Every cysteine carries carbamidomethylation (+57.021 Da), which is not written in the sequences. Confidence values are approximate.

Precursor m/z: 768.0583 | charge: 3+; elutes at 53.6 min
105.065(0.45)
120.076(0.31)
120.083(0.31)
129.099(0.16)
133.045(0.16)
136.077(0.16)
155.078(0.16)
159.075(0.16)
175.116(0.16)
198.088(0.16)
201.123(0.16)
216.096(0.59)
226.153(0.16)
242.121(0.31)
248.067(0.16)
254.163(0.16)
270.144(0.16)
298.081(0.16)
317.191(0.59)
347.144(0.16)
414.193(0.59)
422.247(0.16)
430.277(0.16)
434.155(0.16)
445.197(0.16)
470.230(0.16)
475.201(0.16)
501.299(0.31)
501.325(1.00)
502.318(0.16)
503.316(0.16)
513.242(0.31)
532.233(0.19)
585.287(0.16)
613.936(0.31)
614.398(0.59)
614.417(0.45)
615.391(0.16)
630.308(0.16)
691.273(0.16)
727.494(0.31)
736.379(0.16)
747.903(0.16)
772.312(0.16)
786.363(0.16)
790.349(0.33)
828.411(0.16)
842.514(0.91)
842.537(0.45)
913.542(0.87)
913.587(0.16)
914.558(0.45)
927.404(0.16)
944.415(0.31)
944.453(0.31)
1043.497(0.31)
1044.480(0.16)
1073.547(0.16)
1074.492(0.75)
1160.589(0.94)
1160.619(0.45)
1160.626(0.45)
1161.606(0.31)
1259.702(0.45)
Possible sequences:
#1 SQVESVCPGVVSCADIIAIAAR | 0.90
#2 TQLEASCPGVVSCADILALAAR | 0.10
Elemental formula: C96H164N28O33S2; Monoisotopic mass: 2301.1457 Da; Explained intensity: 51%; Source protein: Peroxidase 4 (GSVIVT00023967001, A7NY33); Protein's organism: Vitis vinifera; Stretches of unproven order: S1-Q2, V3-V6, P8-G9
Peak annotations (best match):
ion	m/z
y5	501.33
y8	842.51
y9	913.54
b2	216.10
y3	317.19
y6	614.40
y9 iso1	914.56
y11	1160.62
y12	1259.70
b7	790.35
b5-H2O	513.24
y7	727.49
b9	944.42
b10	1043.50
y11 iso1	1161.61
immonium C(cam)	133.05
internal PG	155.08
y1	175.12
b2-H2O	198.09
internal SC	248.07
internal SVC	347.14
y4	430.28
y6 iso1	615.39
b6	630.31
y15-H2O++	747.90
b7-H2O	772.31
y16-NH3++	828.41
b9-NH3	927.40
y10	1073.55

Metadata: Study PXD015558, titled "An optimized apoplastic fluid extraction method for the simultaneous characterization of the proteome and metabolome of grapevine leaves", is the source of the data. This one is from Vitis vinifera. The study optimises a vacuum-infiltration-centrifugation method to extract apoplastic fluid from grapevine leaves for simultaneous proteome and metabolome profiling. Two cultivars, Trincadeira and Regent, were sampled from clonal plants. Proteins were fractionated by 1D gel and digested in-gel. The sample: material: leaf apoplastic fluid; extract: apoplastic proteins, methanol/ammonium acetate precipitated, in-gel trypsin digest. Digest: trypsin. Acquisition was done on TripleTOF 6600.